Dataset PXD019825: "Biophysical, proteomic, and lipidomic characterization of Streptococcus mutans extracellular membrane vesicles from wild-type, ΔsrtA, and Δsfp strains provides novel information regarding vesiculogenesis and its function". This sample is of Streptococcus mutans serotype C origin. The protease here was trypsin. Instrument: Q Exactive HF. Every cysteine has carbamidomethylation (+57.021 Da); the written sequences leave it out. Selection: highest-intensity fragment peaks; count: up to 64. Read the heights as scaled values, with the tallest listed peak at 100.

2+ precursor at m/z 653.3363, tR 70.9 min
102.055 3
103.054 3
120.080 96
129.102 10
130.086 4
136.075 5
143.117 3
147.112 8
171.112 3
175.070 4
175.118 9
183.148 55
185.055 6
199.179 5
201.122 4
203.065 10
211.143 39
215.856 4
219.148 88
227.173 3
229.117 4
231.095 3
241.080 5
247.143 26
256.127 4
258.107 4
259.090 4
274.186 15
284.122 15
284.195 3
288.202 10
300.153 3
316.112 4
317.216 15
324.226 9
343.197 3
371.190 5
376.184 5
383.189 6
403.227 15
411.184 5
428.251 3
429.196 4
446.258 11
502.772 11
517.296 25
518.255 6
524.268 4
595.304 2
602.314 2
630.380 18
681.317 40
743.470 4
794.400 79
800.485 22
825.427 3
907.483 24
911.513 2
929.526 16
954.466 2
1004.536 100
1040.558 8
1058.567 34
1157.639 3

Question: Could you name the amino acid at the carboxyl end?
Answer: Arginine (R)

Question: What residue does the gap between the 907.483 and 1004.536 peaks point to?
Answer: Between the peaks lies a gap of 97.053, matching proline (P), for which the residue mass is 97.053.

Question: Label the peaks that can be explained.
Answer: 175.118 -> y1 +R | 274.186 -> y2 +V | 403.227 -> y3 +E | 518.255 -> y4 +D | 681.317 -> y5 +Y | 794.400 -> y6 +I | 907.483 -> y7 +I | 1004.536 -> y8 +P | 502.772 -> y8²⁺ | 203.065 -> b2 +DS | 185.055 -> b2-H2O | 284.122 -> b3-H2O | 175.070 -> a2 | 324.226 -> internal PII | 602.314 -> internal PIIYD | 102.055 -> immonium E | 136.075 -> immonium Y

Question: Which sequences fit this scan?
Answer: {"DSVPIIYDEVR": 0.99}

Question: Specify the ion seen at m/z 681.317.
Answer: For m/z 681.317, the assignment is y5: the last 5 residues (YDEVR), charge 1+.

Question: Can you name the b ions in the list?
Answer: b2.

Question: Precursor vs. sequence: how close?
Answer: Calculated m/z 653.3379 implies an error of -2.4 ppm.